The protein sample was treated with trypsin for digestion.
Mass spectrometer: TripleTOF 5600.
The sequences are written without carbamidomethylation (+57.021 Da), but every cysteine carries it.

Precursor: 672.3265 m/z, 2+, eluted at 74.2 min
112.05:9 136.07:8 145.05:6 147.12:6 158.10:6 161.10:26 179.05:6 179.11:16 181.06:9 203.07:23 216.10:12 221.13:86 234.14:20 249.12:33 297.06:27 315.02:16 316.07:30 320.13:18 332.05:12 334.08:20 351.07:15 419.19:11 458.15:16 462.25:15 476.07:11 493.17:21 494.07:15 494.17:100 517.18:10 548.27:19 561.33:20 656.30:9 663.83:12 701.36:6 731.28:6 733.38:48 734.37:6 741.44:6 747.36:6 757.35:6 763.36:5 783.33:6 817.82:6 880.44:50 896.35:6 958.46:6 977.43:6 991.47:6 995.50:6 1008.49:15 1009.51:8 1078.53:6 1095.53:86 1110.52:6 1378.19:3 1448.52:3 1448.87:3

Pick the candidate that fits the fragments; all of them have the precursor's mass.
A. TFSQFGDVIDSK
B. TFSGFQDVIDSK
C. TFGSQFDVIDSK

TFSQFGDVIDSK, listed as A.

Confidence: 99%
Peak labels: 216.10: internal-SQ, 221.13: a2, 234.14: y2, 249.12: b2, 419.19: internal-FGDV, 462.25: y4, 548.27: y10++, 561.33: y5, 663.83: p-NH3++, 733.38: y7, 783.33: b7, 880.44: y8, 991.47: y9-NH3, 995.50: b9, 1008.49: y9, 1095.53: y10, 1110.52: b10